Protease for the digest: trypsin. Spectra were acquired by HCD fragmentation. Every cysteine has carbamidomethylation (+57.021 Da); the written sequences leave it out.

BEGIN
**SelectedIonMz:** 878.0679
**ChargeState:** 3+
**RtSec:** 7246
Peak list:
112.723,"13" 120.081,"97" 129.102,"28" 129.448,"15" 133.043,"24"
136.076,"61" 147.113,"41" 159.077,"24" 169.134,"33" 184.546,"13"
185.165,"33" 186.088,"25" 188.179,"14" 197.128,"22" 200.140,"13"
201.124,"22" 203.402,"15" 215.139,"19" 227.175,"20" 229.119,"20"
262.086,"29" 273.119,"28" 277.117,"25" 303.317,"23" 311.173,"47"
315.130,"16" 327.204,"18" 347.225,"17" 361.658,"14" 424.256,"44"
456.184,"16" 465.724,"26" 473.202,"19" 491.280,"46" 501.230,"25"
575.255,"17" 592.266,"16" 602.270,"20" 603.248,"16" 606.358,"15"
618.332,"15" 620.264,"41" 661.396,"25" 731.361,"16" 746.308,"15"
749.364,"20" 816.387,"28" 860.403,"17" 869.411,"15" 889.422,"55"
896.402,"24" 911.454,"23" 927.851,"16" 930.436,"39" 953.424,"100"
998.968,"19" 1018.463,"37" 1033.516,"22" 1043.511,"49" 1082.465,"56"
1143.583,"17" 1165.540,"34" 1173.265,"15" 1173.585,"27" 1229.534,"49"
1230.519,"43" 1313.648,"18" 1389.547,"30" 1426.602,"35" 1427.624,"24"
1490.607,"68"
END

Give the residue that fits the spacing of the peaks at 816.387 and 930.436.
Difference 114.049, in line with asparagine (N) (residue mass 114.043).

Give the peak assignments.
imm(F) = 120.08 | y1-H2O+ = 129.10 | imm(C(cam)) = 133.04 | y1+ = 147.11 | b2+ = 159.08 | int(SGQ) = 273.12 | int(PVN) = 311.17 | int(GQE) = 315.13 | int(VNL) = 327.20 | y3+ = 347.23 | int(PVNL) = 424.26 | b5+ = 473.20 | y5+ = 491.28 | b6-NH3+ = 603.25 | b6+ = 620.26 | y7-H2O+ = 731.36 | y7+ = 749.36 | b8+ = 816.39 | y9-CH4SO+ = 889.42 | y8+ = 896.40 | b9+ = 930.44 | y9+ = 953.42 | y10-CH4SO+ = 1018.46 | b10+ = 1043.51 | y10+ = 1082.47 | y11-CH4SO+ = 1165.54 | y11+ = 1229.53 | y12+ = 1389.55 | y13+ = 1490.61

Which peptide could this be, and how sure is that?
ASGQEFPVNLVTCFEGM(+15.99)EESGSLK
Reliability: very strong, 99%